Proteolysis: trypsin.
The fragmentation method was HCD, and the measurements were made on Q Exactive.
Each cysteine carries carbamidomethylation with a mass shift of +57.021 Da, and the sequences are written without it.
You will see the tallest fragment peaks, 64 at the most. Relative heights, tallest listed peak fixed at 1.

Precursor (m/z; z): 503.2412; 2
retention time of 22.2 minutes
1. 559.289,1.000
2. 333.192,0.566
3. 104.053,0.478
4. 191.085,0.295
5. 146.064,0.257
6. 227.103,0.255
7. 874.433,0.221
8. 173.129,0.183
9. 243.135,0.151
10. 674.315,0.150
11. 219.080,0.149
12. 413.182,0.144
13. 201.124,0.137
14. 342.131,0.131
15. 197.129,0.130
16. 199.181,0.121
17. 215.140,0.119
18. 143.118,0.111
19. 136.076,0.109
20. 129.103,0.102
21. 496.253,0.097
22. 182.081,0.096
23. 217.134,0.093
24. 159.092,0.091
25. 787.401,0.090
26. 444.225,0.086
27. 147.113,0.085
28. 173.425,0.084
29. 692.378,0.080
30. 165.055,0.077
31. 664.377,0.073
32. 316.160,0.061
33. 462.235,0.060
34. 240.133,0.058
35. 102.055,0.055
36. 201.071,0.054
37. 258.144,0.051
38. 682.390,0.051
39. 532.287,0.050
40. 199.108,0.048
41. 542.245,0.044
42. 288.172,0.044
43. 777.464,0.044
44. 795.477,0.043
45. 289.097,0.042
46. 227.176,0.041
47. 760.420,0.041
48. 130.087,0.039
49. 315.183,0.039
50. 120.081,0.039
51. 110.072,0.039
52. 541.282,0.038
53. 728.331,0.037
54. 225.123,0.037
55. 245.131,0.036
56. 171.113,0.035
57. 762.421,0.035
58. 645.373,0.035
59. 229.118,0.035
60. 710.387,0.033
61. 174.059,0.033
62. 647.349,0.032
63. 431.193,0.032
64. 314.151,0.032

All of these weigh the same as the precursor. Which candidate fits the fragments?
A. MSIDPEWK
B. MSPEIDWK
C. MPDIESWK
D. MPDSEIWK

Final answer: A, MSIDPEWK. For the b and y ions, the match counts are 8 for A, 5 for B, 3 for C and 3 for D.

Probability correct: 0.99
Annotation:
y1+ +K	147.113
y2+ +W	333.192
y3+ +E	462.235
y4+ +P	559.289
y5+ +D	674.315
y6+ +I	787.401
y7+ +S	874.433
b2+ +MS	219.080
y1-H2O+	129.103
y1-NH3+	130.087
y2-H2O+	315.183
y3-H2O+	444.225
y4-H2O+	541.282
b2-H2O+	201.071
b3-H2O+	314.151
a2+	191.085
internal SI-CO	173.129
internal PE-CO	199.108
internal SI	201.124
internal PE	227.103
internal ID	229.118
internal DPE	342.131
internal PEW	413.182
immonium E	102.055
immonium M	104.053
immonium W	159.092